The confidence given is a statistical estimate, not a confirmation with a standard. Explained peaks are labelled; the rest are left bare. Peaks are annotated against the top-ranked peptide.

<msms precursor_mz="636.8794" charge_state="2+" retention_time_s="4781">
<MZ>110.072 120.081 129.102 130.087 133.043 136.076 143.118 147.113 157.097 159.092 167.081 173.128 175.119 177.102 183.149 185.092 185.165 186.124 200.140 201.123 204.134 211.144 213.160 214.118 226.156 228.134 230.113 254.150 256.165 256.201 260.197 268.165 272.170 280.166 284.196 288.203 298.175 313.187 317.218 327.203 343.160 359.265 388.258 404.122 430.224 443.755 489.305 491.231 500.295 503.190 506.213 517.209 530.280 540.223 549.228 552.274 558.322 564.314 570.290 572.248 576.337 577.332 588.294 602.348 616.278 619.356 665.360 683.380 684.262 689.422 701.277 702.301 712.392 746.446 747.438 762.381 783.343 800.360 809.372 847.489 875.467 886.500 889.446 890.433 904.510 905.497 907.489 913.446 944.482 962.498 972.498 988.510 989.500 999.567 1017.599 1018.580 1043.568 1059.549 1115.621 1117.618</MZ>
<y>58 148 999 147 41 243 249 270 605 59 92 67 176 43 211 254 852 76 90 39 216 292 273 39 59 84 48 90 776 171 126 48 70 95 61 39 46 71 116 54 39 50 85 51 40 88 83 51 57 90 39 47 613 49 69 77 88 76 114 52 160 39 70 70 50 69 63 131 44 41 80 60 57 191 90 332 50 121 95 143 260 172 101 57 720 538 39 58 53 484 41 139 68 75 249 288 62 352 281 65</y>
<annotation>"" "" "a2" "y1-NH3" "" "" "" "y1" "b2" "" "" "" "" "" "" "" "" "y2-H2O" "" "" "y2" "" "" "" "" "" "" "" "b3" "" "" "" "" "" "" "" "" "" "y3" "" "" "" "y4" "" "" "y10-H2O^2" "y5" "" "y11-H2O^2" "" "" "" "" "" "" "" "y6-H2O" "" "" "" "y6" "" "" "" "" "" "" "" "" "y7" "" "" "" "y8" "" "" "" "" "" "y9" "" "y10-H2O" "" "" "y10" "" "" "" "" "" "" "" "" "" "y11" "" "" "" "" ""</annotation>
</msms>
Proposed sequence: GVVIGTGLSTAIGK
P(correct): 99%
Calculated mass: 1271.7449 Da | Share of listed intensity explained: 34% | Backbone bonds with an ion: 12 of 13 | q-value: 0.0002 | Protein match: P-type Ca(2+) transporter (GEV33_006552, A0A8J6HKA9) | Residues: 96-109 | Species: Tenebrio molitor | Measured neutral mass: 1271.744 Da | Residues whose order the peaks leave open: G1-V2

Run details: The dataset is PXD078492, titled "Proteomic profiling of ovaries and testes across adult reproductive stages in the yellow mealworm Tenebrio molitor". The sample comes from Tenebrio molitor. The sample: material: ovary; time: 1 days post-eclosion. enzyme=trypsin. Acquisition: HCD on Q Exactive HF.